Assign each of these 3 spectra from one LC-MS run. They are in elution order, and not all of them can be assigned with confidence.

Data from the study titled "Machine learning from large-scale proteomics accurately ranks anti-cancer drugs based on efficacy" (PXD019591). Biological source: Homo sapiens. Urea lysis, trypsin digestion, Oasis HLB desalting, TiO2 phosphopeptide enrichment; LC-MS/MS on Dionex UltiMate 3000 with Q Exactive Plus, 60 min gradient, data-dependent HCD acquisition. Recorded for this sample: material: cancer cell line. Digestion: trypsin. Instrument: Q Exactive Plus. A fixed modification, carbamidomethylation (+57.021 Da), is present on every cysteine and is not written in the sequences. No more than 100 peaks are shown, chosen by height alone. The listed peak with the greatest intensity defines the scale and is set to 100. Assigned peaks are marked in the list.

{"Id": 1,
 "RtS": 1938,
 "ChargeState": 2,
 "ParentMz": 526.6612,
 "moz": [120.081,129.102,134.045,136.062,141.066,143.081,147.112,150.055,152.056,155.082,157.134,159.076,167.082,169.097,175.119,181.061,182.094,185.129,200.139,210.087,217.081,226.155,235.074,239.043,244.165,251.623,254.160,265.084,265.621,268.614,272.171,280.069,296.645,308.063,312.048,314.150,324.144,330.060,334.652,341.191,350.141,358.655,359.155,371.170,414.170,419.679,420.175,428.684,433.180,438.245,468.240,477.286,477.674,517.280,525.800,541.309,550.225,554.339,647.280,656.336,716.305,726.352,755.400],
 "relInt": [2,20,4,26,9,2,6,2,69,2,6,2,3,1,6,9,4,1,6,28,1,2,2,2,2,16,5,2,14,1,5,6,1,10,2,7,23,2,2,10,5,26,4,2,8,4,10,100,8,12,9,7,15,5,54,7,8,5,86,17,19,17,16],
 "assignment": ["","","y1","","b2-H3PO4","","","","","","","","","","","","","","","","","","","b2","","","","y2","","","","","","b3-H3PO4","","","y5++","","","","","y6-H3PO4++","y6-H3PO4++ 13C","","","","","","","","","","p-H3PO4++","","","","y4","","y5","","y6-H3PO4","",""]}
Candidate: S(+79.97)AS(+79.97)PERMD
Certainty: high
Modified residues: phosphorylation on S1 and phosphorylation on S3
Calculated mass: 1051.3083 Da
Order not shown by the fragments: S1-A2, E5-R6

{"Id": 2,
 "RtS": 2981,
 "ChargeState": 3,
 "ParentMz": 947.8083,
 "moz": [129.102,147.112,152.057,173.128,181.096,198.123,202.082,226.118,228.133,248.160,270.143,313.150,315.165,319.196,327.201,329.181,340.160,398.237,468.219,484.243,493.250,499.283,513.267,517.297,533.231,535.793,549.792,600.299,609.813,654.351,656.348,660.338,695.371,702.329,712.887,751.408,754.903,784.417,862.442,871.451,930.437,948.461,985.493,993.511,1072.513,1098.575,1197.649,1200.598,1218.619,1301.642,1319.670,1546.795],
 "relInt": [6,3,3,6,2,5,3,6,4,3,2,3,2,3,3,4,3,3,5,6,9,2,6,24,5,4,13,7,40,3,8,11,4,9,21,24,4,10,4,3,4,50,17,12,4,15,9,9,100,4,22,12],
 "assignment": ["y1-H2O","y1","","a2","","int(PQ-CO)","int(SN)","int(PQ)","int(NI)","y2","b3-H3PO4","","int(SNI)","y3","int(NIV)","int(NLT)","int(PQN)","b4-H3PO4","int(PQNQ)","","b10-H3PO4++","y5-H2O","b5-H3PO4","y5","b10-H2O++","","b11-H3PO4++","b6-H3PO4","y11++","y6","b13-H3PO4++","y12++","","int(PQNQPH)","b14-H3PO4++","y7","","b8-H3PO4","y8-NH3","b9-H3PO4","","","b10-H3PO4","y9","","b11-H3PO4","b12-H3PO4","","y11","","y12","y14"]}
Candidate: SIS(+79.97)KDSLASNIVNLTPQNQPHPTATK
Certainty: low
Could also be: S(+79.97)ISKDSLASNIVNLTPQNQPHPTATK, very low; SISKDS(+79.97)LASNIVNLTPQNQPHPTATK, very low
The doubt is over which residue is modified.

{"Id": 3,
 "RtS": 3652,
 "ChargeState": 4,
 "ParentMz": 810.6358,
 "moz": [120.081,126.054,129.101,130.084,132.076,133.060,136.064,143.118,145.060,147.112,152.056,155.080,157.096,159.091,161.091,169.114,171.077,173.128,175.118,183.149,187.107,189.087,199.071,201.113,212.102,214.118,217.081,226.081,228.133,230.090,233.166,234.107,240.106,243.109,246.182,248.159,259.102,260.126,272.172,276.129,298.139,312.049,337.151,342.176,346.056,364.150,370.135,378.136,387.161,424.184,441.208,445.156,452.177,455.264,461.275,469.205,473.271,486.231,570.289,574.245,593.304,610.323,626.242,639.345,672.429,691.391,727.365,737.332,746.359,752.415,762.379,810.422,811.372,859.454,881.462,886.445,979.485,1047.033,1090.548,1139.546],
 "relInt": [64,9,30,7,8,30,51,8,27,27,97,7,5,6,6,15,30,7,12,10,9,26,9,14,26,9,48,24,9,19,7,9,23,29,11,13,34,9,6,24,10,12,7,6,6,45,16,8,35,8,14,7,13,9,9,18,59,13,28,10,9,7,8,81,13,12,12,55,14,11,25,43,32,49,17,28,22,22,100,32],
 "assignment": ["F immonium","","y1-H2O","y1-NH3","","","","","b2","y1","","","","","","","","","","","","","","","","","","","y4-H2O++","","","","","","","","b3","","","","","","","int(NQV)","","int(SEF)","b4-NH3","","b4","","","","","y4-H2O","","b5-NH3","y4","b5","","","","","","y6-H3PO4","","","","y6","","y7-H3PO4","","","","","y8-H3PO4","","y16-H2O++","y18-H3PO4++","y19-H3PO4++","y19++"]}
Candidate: SGNQVSEFISNTFLDKQHEVEIPS(+79.97)PTQK
Certainty: fairly high
Modified residues: phosphorylation on S24
Calculated mass: 3238.5184 Da
Order not shown by the fragments: S1-G2, S6-I9, S10-I22, P23-S24, P25-Q27